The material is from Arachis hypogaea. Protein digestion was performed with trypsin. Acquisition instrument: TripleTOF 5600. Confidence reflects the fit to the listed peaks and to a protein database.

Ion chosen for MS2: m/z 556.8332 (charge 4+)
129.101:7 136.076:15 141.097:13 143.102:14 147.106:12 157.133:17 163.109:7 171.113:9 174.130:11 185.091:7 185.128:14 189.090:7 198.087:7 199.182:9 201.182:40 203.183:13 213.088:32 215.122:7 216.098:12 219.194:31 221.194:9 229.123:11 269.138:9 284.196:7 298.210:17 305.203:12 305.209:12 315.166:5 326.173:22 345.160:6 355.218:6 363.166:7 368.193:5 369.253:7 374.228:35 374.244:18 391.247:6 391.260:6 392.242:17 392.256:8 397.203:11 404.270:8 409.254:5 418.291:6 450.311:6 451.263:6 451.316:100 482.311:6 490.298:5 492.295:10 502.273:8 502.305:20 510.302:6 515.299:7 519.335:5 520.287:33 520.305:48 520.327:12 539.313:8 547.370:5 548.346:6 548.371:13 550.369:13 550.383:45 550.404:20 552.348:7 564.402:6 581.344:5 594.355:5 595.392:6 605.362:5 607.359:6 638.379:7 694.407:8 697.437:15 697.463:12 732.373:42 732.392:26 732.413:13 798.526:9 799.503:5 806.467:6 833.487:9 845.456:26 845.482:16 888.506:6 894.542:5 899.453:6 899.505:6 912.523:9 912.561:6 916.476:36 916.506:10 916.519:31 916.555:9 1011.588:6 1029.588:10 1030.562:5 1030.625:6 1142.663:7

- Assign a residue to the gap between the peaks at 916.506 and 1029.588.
  The residue mass of leucine or isoleucine (L/I) is 113.084, which matches the gap of 113.082.

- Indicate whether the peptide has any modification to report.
  Yes, an iTRAQ 8-plex tag on the N-terminus and an iTRAQ 8-plex tag on K15.

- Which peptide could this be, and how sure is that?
  [iTRAQ8plex]-SQPDLAILAVNTFVK[iTRAQ8plex]
How sure: almost certain, 99%

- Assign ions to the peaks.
  284.196	int(LAV)
298.210	int(LAI)
315.166	int(VNT)
326.173	int(PDL)
363.166	int(NTF)
369.253	int(AILA)
391.247	y(4)-NH3 2+
392.242	b(1)
451.316	y(1)
520.305	b(2)
550.383	y(2)
697.463	y(3)
732.392	b(4)
845.456	b(5)
888.506	a(6)
894.542	y(5)-H2O
912.561	y(5)
916.506	b(6)
1011.588	b(7)-H2O
1029.588	b(7)
1142.663	b(8)

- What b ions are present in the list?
  b1, b2, b4, b5, b6, b7 and b8.

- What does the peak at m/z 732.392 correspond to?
  The signal at m/z 732.392 is annotated b(4): the first 4 residues (SQPD), charge 1+.